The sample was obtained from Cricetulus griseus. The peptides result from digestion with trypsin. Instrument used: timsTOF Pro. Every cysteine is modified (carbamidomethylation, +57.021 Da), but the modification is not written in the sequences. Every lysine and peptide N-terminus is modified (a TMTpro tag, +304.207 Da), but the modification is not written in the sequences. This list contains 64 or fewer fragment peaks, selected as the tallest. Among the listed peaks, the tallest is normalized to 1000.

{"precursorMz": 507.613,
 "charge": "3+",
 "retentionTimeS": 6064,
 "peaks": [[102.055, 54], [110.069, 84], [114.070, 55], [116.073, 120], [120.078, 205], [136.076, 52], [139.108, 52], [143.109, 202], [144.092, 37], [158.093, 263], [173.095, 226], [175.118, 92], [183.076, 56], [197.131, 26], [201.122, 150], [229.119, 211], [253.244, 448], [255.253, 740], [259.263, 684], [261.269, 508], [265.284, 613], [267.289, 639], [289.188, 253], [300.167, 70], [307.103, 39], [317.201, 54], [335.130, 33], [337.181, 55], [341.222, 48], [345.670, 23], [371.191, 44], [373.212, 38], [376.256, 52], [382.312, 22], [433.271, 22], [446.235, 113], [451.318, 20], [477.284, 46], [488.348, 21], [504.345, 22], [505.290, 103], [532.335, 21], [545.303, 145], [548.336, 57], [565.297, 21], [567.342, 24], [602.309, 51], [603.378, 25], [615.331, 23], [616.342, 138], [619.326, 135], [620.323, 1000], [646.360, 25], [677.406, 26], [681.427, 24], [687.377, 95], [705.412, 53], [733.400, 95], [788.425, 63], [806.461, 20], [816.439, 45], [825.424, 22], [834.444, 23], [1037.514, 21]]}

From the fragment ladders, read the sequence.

The precursor, m/z 507.613 with charge state 3+, has neutral mass 1519.817 Da.

From a start of water plus a proton (19.018), the y ions read from the C-terminal end:
y1 175.118: +156.100 = R
y 446.235: +271.117 = tentatively D + R, order unknown
y 545.303: +99.068 = V
y 616.342: +71.039 = A
y 687.377: +71.035 = A
y 788.425: +101.048 = T
Spacing between the final y ion and MH+: 732.40 = a gap that this step does not resolve

b series (read from the N-terminus; start 1.007, a proton):
b1 376.256: +375.249 = A with the terminal +304.21
b2 505.290: +129.034 = E
b3 620.323: +115.033 = D
b4 733.400: +113.077 = L/I
b5 834.444: +101.044 = T

Reading, N- to C-terminus: AEDLTAAV<gap 271.117>R (unresolved stretches are given as masses). I and L are not distinguished.

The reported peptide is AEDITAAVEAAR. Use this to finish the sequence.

271.117 = EAA (calculated 271.117)
The peptide's calculated mass is 1519.817 Da.

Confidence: near certain
Peak annotations: 102.055 is imm. E, 158.093 is y1-NH3, 175.118 is y1, 300.167 is y3-NH3, 371.191 is int AAVE, 376.256 is b1, 446.235 is y4, 505.290 is b2, 545.303 is y5, 602.309 is b3-H2O, 616.342 is y6, 620.323 is b3, 687.377 is y7, 705.412 is a4, 733.400 is b4, 788.425 is y8, 806.461 is a5, 816.439 is b5-H2O, 834.444 is b5